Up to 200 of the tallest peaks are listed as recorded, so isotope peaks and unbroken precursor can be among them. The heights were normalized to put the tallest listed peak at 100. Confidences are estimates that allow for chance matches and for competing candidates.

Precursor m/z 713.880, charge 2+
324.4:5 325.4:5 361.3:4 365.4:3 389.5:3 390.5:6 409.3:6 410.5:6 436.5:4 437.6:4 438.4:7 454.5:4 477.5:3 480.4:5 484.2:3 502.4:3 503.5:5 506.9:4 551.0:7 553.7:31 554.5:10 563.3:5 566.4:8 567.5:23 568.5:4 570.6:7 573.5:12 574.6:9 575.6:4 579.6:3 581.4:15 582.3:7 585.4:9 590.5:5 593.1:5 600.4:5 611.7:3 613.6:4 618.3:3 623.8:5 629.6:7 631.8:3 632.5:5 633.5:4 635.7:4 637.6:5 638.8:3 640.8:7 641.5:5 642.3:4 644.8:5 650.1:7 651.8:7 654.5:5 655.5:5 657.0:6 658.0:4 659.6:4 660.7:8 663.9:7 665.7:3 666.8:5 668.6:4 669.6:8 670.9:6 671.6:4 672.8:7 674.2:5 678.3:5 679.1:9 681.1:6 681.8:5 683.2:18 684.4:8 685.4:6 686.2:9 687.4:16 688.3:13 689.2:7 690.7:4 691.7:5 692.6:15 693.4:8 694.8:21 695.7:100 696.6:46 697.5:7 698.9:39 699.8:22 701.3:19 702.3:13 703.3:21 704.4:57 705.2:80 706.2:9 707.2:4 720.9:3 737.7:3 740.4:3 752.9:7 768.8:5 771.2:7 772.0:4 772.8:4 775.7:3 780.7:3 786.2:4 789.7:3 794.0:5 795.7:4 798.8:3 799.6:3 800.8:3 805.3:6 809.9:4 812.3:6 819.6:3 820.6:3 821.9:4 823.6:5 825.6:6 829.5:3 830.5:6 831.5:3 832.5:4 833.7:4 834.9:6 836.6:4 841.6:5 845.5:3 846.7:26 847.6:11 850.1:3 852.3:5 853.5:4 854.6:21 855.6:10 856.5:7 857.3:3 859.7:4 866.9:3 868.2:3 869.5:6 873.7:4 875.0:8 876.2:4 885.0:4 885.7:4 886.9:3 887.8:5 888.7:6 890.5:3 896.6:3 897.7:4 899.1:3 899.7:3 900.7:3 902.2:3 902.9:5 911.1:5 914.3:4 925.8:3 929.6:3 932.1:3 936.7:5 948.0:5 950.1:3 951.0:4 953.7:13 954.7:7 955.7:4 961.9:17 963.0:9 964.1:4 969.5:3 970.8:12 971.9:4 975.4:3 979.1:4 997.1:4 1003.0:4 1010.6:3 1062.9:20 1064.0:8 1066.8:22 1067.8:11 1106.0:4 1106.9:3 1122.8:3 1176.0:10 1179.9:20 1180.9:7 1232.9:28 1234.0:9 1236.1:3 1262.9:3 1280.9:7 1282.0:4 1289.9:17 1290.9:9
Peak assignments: 573.5 is y5, 789.7 is y7 +TD, 846.7 is y8 +G, 1062.9 is y10 +TD, 1176.0 is y11 +L, 1232.9 is y12 +G, 1289.9 is y13 +G, 365.4 is b4, 581.4 is b6 +TD, 854.6 is b9 +GTD, 953.7 is b10 +V, 1066.8 is b11 +L, 1179.9 is b12 +I, 1280.9 is b13 +T, 836.6 is b9-H2O, 438.4 is a5, 705.2 is p-H2O++, 582.3 is b6 isotope, 847.6 is y8 isotope, 855.6 is b9 isotope, 954.7 is b10 isotope, 1064.0 is y10 isotope, 1067.8 is b11 isotope, 1180.9 is b12 isotope, 1234.0 is y12 isotope, 1282.0 is b13 isotope, 1290.9 is y13 isotope
Best hit: HGGLTDGTDVLITK 99%
Mods: none; Chemical formula: C61H103N17O22; Intensity explained: 24%; Bond coverage: 11 of 13; Precursor neutral mass: 1425.745 Da

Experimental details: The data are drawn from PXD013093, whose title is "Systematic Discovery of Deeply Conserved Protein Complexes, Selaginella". Sample species: Selaginella moellendorffii. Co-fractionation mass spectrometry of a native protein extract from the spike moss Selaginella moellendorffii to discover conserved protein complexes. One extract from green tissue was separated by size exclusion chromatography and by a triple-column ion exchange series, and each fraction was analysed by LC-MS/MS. Sample conditions: run type: fraction series; material: green tissue; extract: native protein extract, size exclusion chromatography; fraction: SEC fraction 23. Protease for the digest: trypsin. Measured on Orbitrap Fusion Lumos. Fragment tolerance: 0.5 m/z.